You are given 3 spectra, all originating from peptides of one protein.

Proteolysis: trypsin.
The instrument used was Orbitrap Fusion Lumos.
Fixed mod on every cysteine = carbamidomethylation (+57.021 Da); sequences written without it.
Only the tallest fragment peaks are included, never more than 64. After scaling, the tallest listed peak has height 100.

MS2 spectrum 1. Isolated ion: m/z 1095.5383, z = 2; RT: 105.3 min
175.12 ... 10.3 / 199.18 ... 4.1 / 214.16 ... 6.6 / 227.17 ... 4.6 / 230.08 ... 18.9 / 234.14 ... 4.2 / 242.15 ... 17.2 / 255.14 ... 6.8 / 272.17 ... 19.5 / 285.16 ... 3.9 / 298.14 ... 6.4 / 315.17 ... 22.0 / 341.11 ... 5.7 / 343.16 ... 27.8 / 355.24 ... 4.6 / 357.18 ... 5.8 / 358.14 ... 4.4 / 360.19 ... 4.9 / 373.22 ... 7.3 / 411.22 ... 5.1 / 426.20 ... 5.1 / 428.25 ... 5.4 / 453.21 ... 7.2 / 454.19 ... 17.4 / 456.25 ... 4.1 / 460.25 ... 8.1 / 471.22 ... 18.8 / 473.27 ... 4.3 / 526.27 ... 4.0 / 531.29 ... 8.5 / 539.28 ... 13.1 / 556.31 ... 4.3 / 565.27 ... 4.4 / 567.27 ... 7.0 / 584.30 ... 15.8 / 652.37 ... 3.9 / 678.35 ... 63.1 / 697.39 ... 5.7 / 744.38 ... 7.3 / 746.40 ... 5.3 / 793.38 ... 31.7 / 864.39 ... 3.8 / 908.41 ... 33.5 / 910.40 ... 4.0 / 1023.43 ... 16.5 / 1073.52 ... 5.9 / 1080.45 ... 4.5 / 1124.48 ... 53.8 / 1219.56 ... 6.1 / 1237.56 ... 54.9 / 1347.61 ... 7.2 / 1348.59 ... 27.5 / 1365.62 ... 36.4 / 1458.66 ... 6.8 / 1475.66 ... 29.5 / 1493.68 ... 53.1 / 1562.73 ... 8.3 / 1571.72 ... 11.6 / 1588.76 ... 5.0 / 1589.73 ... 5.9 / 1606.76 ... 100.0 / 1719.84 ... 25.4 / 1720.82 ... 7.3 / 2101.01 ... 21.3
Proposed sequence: GGDLQILQQLTDDDFASTPR (confidence 99%)
Annotation: 1606.76 y14; 678.35 y6; 1237.56 y11; 1124.48 y10; 1493.68 y13; 1365.62 y12; 908.41 y8; 793.38 y7; 1475.66 y13-H2O; 343.16 b4; 1348.59 y12-NH3; 1719.84 y15; 315.17 a4; 272.17 y2; 230.08 b3; 471.22 b5; 454.19 b5-NH3; 242.15 int. LQ; 1023.43 y9; 584.30 b6; 175.12 y1; 531.29 y5; 460.25 y4; 373.22 y3; 1347.61 y12-H2O; 453.21 b5-H2O; 567.27 b6-NH3; 255.14 y2-NH3; 214.16 int. LQ-CO; 1219.56 y11-H2O; 1589.73 y14-NH3; 697.39 b7; 1588.76 y14-H2O; 227.17 int. IL; 355.24 int. LQI; 556.31 a6; 199.18 int. IL-CO

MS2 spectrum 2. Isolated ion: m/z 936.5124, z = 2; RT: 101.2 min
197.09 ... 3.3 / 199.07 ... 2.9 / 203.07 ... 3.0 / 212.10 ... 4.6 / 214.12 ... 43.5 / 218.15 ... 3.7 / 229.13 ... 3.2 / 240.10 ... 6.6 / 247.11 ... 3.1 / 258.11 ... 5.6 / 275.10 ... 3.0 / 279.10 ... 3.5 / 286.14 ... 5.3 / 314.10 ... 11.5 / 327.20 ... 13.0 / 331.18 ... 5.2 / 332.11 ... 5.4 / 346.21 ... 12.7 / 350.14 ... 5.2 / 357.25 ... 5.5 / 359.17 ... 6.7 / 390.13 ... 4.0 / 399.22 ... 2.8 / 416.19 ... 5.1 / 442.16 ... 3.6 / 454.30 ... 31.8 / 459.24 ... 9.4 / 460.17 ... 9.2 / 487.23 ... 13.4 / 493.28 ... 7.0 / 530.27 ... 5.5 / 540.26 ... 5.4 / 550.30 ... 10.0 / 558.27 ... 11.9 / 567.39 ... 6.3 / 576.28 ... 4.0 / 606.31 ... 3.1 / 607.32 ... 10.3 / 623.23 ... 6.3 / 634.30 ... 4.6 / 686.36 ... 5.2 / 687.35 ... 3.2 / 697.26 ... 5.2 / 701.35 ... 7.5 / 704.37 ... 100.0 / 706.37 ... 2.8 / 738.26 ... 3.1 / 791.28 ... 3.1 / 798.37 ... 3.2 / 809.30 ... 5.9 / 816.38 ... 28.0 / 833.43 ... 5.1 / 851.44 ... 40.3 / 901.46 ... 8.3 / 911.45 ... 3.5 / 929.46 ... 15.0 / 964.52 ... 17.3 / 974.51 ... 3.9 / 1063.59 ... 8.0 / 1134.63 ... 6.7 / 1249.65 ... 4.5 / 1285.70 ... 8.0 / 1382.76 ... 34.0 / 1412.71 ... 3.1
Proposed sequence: VNIYPPTLYEDLPPLK (confidence 99%)
Annotation: 214.12 b2; 1382.76 y12; 454.30 y4; 327.20 b3; 1285.70 y11; 701.35 int. PPTLYE; 567.39 y5; 357.25 y3; 974.51 y8; 197.09 b2-NH3

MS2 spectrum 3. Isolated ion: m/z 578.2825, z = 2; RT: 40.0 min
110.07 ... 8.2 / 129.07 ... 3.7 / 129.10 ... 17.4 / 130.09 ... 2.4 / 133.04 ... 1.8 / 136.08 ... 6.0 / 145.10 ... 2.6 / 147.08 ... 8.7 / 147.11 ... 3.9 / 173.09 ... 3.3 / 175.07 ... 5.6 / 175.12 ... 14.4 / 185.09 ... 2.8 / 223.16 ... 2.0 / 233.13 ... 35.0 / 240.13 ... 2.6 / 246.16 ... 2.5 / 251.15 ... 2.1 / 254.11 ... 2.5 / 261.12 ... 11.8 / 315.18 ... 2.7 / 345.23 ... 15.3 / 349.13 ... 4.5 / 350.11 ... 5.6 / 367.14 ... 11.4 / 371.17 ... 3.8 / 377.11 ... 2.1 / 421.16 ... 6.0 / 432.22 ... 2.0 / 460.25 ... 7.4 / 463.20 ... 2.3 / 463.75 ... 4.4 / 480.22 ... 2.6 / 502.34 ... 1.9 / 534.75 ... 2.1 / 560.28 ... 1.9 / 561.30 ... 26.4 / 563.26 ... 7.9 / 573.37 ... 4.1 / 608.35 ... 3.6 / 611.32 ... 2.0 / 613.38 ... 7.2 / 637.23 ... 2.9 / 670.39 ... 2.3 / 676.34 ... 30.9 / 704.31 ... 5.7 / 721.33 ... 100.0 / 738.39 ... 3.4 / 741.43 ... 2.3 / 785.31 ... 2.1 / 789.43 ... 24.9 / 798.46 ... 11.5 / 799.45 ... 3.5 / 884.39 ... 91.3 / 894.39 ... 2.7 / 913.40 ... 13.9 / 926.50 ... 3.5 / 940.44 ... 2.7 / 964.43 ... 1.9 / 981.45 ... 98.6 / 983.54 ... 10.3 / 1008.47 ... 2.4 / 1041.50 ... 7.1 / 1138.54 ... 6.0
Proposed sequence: DNHIIMQER (confidence 99%)
Annotation: 981.45 b8; 676.34 y5; 789.43 y6; 175.12 y1; 367.14 b3; 563.26 y4; 350.11 b3-NH3; 349.13 b3-H2O; 463.75 y7(2+); 926.50 y7; 480.22 b4; 463.20 b4-NH3; 432.22 y3; 964.43 b8-NH3
Likely also present: SSPYCTDVAR (2+, m/z 578.26): 175.07 b2; 246.16 y2; 345.23 y3; 460.25 y4; 561.30 y5; 721.33 y6; 884.39 y7

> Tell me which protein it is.
SAM-dependent MTase RsmB/NOP-type domain-containing protein (g.38888, A0A1B6ENU2, Cuerna arida).

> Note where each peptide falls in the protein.
DNHIIMQER (279-287), GGDLQILQQLTDDDFASTPR (405-424), VNIYPPTLYEDLPPLK (701-716).

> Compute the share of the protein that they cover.
They cover 6% of the protein, 45 of its 730 residues.